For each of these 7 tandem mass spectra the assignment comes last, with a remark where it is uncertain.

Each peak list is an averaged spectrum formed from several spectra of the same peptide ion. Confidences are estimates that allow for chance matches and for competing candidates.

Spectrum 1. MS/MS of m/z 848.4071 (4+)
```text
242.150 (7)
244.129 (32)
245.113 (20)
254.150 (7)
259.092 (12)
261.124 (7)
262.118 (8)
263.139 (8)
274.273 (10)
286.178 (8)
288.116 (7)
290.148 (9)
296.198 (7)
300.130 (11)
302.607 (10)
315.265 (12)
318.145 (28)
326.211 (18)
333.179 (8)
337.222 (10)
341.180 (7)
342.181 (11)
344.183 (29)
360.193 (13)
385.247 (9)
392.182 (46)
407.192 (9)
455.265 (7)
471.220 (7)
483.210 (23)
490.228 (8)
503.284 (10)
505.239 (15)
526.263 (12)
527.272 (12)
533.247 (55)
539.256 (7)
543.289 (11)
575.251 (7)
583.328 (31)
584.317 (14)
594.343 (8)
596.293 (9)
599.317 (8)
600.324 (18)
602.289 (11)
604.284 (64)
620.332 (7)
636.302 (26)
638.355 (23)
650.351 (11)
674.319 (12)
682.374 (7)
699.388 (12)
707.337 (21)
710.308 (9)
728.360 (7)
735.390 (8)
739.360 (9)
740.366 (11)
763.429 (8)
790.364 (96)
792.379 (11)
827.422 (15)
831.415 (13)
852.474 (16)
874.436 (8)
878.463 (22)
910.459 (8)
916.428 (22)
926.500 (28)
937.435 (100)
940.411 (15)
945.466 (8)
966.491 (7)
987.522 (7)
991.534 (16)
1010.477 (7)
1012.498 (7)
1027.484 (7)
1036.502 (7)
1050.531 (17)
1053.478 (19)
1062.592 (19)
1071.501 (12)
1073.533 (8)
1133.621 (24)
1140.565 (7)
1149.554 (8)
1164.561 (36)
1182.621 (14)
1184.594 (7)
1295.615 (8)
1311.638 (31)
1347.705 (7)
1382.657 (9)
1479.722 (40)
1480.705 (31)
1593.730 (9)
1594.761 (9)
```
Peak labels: 290.148 (y2 +DR), 533.247 (y4 +GW), 604.284 (y5 +A), 790.364 (y6 +W), 937.435 (y7 +F), 1050.531 (y8 +L), 1164.561 (y9 +N), 1311.638 (y10 +F), 1382.657 (y11 +A), 1479.722 (y12 +P), 740.366 (y12^2+), 1594.761 (y13 +N[Deamidated]), 407.192 (b4), 710.308 (b7 +TSD), 1071.501 (b10 +FTL), 1184.594 (b11 +L), 318.145 (b3-H2O), 490.228 (b5-H2O), 940.411 (b9-H2O), 1053.478 (b10-H2O), 1295.615 (b12-H2O), 300.130 (internal NNA), 342.181 (internal LNN), 471.220 (internal ELNN), 543.289 (internal PAFNL), 1480.705 (y12 isotope)
Best match: ATYATSDFTLLELNNAAN[Deamidated]PAFNLFWAGWDR [40%]; else ATYATSDFTLLELN[Deamidated]NAANPAFNLFWAGWDR [30%]; else ATYATSDFTLLELNN[Deamidated]AANPAFNLFWAGWDR [30%]

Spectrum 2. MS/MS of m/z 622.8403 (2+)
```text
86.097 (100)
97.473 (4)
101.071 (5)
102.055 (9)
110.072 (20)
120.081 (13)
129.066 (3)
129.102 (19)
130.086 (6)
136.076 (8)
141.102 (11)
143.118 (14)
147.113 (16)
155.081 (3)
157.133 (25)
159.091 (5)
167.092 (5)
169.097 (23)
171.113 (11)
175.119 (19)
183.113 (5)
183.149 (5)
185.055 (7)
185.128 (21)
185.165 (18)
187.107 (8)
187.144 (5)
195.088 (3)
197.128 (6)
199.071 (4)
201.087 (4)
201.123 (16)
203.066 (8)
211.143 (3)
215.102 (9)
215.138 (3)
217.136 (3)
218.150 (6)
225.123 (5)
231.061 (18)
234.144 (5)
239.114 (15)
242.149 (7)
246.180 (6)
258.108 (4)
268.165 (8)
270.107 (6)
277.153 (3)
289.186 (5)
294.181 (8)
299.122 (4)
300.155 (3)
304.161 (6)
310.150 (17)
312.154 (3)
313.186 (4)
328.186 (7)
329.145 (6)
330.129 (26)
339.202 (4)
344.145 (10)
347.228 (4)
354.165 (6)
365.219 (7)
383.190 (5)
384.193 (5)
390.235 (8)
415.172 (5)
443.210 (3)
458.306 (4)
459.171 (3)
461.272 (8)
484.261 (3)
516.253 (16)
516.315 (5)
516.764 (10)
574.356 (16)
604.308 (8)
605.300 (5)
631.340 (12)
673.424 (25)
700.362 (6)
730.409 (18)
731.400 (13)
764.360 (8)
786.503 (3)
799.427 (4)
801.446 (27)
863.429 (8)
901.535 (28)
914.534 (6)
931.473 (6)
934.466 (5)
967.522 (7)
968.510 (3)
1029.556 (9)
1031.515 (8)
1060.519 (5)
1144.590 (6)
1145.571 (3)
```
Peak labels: 147.113 (y1 +K), 218.150 (y2 +A), 289.186 (y3 +A), 390.235 (y4 +T), 461.272 (y5 +A), 574.356 (y6 +L), 673.424 (y7 +V), 786.503 (y8 +L), 901.535 (y9 +N[Deamidated]), 231.061 (b2 +DD), 344.145 (b3 +L), 459.171 (b4 +N[Deamidated]), 129.102 (y1-H2O), 130.086 (y1-NH3), 201.123 (y2-NH3), 203.066 (a2), 328.186 (internal N[Deamidated]LV), 86.097 (immonium L/I)
Best match: DDLN[Deamidated]LVLATAAK [99%]
Mods: deamidation on N4 | Theoretical neutral mass: 1243.6660 Da | Explained intensity: 31%

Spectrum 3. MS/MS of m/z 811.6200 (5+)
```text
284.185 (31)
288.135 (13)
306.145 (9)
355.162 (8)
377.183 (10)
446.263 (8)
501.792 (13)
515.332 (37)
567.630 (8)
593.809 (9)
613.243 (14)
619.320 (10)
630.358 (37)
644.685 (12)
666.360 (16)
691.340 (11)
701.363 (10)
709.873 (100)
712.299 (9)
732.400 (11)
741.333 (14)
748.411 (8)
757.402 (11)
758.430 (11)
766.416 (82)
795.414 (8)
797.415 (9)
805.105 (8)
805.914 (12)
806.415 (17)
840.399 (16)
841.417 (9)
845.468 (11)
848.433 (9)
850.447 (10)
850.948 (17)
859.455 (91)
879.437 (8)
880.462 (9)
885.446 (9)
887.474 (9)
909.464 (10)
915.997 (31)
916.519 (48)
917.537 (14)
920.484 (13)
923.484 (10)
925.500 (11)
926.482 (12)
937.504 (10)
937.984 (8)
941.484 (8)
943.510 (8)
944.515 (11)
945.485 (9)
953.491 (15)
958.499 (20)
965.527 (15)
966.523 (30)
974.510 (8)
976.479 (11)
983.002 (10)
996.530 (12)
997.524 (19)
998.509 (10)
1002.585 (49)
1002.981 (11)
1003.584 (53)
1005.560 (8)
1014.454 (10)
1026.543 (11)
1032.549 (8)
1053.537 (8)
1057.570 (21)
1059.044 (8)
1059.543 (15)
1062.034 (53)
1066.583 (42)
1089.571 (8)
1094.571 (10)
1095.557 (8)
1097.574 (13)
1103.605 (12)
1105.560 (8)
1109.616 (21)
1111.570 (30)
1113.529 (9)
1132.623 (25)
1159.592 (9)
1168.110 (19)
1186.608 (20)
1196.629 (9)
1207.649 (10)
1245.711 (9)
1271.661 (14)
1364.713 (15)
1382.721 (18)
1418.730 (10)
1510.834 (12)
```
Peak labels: 515.332 (y5), 630.358 (y6 +N[Deamidated]), 1002.585 (y9 +PFK), 501.792 (y9^2+), 1103.605 (y10 +T), 966.523 (y17^2+), 644.685 (y17^3+), 1095.557 (y19^2+ +EE), 953.491 (y25^3+), 797.415 (y36^5+), 306.145 (b3 +ASF), 377.183 (b4 +A), 996.530 (b10), 1109.616 (b11 +L), 1196.629 (b12 +S), 1382.721 (b13 +W), 1510.834 (b14 +K), 997.524 (b19^2+), 1062.034 (b20^2+ +E), 1111.570 (b21^2+ +V), 1168.110 (b22^2+ +L), 1418.730 (b26^2+), 288.135 (b3-H2O), 1364.713 (b13-H2O), 859.455 (b17-H2O^2+), 1053.537 (b20-NH3^2+), 1159.592 (b22-NH3^2+), 355.162 (internal PAGE), 613.243 (internal PAGEEE), 1003.584 (y9 isotope)
Best match: ASFALQGAHLLSWKPAGEEEVLWLSN[Deamidated]N[Deamidated]TPFKN[Deamidated]GVAIR [99%]
Mods: deamidation on N26, deamidation on N27 and deamidation on N32 | Theoretical neutral mass: 4053.0636 Da | Explained intensity: 39%

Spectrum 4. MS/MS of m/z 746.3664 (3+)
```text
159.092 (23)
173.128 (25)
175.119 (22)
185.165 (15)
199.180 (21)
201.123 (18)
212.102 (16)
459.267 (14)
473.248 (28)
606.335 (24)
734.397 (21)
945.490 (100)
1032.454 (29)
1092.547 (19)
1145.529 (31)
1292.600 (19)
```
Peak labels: 175.119 (y1 +R), 459.267 (y4 +VNA), 606.335 (y5 +F), 734.397 (y6 +Q), 945.490 (y8 +PN), 473.248 (y8^2+), 1032.454 (b9), 1145.529 (b10 +L), 1292.600 (b11 +F), 212.102 (internal PN)
Best match: ARFNNQDDALFPNQFVNAR [90%]
Mods: none | Theoretical neutral mass: 2236.0774 Da | Explained intensity: 72%

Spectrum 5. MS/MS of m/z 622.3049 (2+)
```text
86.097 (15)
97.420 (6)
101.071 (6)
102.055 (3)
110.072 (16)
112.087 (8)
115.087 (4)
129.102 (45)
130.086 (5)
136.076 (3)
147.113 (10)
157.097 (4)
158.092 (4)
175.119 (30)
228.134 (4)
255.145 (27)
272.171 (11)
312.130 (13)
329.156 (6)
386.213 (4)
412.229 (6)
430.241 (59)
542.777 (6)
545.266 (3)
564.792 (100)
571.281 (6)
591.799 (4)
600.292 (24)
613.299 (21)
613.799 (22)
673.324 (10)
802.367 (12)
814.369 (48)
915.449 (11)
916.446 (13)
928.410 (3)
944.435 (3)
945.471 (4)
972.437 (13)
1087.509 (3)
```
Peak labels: 175.119 (y1 +R), 272.171 (y2 +P), 430.241 (y4 +GT), 545.266 (y5 +D), 673.324 (y6 +Q), 802.367 (y7 +E), 915.449 (y8 +I), 564.792 (y10^2+ +GR), 329.156 (b3 +DGR), 571.281 (b5 +IE), 814.369 (b7 +QD), 972.437 (b9 +GT), 158.092 (y1-NH3), 255.145 (y2-NH3), 412.229 (y4-H2O), 312.130 (b3-NH3), 944.435 (a9), 613.299 (prec-H2O^2+), 86.097 (immonium L/I), 101.071 (immonium Q), 102.055 (immonium E), 112.087 (immonium R-NH3), 613.799 (prec-H2O^2+ isotope)
Best match: DGRIEQDGTPR [99%]
Mods: none | Theoretical neutral mass: 1242.5953 Da | Explained intensity: 74%

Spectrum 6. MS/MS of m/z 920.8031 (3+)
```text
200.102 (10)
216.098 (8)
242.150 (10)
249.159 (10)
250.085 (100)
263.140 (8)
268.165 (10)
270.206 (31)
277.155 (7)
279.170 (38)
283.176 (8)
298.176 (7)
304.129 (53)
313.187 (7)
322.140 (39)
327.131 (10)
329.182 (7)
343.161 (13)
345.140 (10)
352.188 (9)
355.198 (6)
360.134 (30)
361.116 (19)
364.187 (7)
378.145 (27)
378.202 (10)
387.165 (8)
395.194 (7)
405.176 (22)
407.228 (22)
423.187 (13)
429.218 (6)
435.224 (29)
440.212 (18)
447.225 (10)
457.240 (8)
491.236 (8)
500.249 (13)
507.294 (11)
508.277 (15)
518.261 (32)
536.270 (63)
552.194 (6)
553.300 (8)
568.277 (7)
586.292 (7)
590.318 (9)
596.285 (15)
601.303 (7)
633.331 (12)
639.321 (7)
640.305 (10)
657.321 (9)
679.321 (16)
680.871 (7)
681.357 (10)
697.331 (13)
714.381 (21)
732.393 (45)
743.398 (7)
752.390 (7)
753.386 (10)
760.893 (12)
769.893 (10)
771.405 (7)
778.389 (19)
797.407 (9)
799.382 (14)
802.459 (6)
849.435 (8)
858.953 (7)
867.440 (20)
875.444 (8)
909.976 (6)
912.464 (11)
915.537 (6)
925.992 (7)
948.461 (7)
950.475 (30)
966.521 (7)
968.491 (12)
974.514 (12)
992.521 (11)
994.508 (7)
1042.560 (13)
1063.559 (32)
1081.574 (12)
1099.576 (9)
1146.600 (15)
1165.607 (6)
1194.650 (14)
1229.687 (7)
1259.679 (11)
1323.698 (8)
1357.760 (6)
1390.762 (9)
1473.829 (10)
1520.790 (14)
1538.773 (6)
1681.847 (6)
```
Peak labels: 250.085 (y2 +AC[Carbamidomethyl]), 378.145 (y3 +Q), 491.236 (y4 +L), 322.140 (b3 +ASY), 435.224 (b4 +I), 536.270 (b5 +T), 633.331 (b6 +P), 732.393 (b7 +V), 1042.560 (b11), 1099.576 (b12 +G), 360.134 (y3-H2O), 361.116 (y3-NH3), 304.129 (b3-H2O), 518.261 (b5-H2O), 714.381 (b7-H2O), 1081.574 (b12-H2O), 1681.847 (b18-H2O), 407.228 (a4), 508.277 (a5), 298.176 (internal TPV), 313.187 (internal LQA), 327.131 (internal ENT-H2O), 329.182 (internal NTL), 345.140 (internal ENT), 364.187 (internal SYI), 378.202 (internal YIT), 387.165 (internal GPMT), 429.218 (internal PMTV), 457.240 (internal NTLQ), 500.249 (internal PMTVA), 507.294 (internal PVPGGV), 601.303 (internal PMTVAT)
Best match: ASYITPVPGGVGPMTVATLIENTLQAC[Carbamidomethyl] [90%]
Mods: carbamidomethylation on C27 | Theoretical neutral mass: 2759.3874 Da | Explained intensity: 47%

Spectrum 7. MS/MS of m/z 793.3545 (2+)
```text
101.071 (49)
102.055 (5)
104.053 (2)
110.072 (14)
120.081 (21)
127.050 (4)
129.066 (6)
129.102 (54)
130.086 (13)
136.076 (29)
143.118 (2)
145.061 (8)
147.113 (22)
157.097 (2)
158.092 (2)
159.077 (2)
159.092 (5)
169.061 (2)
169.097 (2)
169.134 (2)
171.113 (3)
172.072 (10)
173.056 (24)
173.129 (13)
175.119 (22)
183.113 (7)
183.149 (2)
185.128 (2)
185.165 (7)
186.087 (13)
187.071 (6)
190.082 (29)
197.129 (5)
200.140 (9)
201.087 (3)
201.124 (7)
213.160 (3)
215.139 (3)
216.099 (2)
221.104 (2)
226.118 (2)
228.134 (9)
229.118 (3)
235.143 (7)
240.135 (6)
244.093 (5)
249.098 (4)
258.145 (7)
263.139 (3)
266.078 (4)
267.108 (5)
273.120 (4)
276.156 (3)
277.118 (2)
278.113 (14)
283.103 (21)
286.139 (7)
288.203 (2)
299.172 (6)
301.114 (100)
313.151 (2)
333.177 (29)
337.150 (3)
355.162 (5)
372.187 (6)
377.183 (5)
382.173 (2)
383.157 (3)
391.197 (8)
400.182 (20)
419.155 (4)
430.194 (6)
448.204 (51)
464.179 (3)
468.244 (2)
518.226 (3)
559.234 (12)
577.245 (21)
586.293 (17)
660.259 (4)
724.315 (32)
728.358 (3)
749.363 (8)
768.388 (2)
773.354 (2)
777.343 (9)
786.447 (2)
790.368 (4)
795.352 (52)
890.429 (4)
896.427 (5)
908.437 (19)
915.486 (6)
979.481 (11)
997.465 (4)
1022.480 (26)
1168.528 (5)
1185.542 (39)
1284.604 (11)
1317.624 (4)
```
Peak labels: 147.113 (y1 +K), 276.156 (y2 +E), 333.177 (y3 +G), 448.204 (y4 +N[Deamidated]), 577.245 (y5 +E), 724.315 (y6 +F), 795.352 (y7 +A), 908.437 (y8 +I), 173.056 (b2 +DG), 301.114 (b3 +Q), 400.182 (b4 +V), 129.102 (y1-H2O), 130.086 (y1-NH3), 258.145 (y2-H2O), 430.194 (y4-H2O), 559.234 (y5-H2O), 777.343 (y7-H2O), 890.429 (y8-H2O), 283.103 (b3-H2O), 382.173 (b4-H2O), 383.157 (b4-NH3), 660.259 (b6-H2O), 773.354 (b7-H2O), 145.061 (a2), 273.120 (a3), 372.187 (a4), 158.092 (internal GQ-CO), 159.077 (internal GE-CO), 169.061 (internal GE-H2O), 185.128 (internal IA), 186.087 (internal GQ), 187.071 (internal GE), 200.140 (internal QV-CO), 201.124 (internal N[Deamidated]I-CO), 228.134 (internal QV), 229.118 (internal N[Deamidated]I), 235.143 (internal VY-CO), 263.139 (internal VY), 277.118 (internal FE), 391.197 (internal QVY), 101.071 (immonium Q), 102.055 (immonium E), 120.081 (immonium F), 136.076 (immonium Y)
Best match: DGQVYN[Deamidated]IAFEN[Deamidated]GEK [99%]
Mods: deamidation on N6 and deamidation on N11 | Theoretical neutral mass: 1584.6944 Da | Explained intensity: 65%

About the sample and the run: The sample was sourced from Escherichia coli. Fragmentation = HCD.